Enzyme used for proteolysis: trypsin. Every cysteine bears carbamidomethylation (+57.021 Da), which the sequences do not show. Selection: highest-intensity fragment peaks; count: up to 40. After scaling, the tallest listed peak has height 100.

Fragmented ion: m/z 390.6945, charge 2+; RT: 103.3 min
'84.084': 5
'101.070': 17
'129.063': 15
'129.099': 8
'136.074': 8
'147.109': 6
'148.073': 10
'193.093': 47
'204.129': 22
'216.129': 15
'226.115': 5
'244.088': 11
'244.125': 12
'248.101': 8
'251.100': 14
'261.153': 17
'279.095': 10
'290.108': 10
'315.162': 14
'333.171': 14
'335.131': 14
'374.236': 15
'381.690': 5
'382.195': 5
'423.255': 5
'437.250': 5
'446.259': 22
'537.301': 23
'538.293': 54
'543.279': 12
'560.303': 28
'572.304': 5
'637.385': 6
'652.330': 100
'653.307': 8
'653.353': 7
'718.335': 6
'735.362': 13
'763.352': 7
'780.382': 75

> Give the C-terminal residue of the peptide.
It is lysine (K).

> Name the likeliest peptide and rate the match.
GADYLNK (good)

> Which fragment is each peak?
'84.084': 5 [n/a]
'101.070': 17 [a2]
'129.063': 15 [n/a]
'129.099': 8 [n/a]
'136.074': 8 [imm Y]
'147.109': 6 [n/a]
'148.073': 10 [n/a]
'193.093': 47 [n/a]
'204.129': 22 [n/a]
'216.129': 15 [n/a]
'226.115': 5 [n/a]
'244.088': 11 [n/a]
'244.125': 12 [y2-NH3]
'248.101': 8 [n/a]
'251.100': 14 [n/a]
'261.153': 17 [y2]
'279.095': 10 [n/a]
'290.108': 10 [n/a]
'315.162': 14 [n/a]
'333.171': 14 [n/a]
'335.131': 14 [n/a]
'374.236': 15 [y3]
'381.690': 5 [p-H2O(2+)]
'382.195': 5 [n/a]
'423.255': 5 [n/a]
'437.250': 5 [n/a]
'446.259': 22 [n/a]
'537.301': 23 [y4]
'538.293': 54 [n/a]
'543.279': 12 [n/a]
'560.303': 28 [n/a]
'572.304': 5 [n/a]
'637.385': 6 [n/a]
'652.330': 100 [y5]
'653.307': 8 [n/a]
'653.353': 7 [n/a]
'718.335': 6 [n/a]
'735.362': 13 [n/a]
'763.352': 7 [n/a]
'780.382': 75 [n/a]

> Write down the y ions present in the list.
y2, y3, y4 and y5.

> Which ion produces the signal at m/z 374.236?
That's y3 at m/z 374.236, in other words the last 3 residues (LNK), charge 1+.

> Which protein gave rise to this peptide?
Bifunctional protein HldE (hldE, O25529, Helicobacter pylori), residues 420 to 426.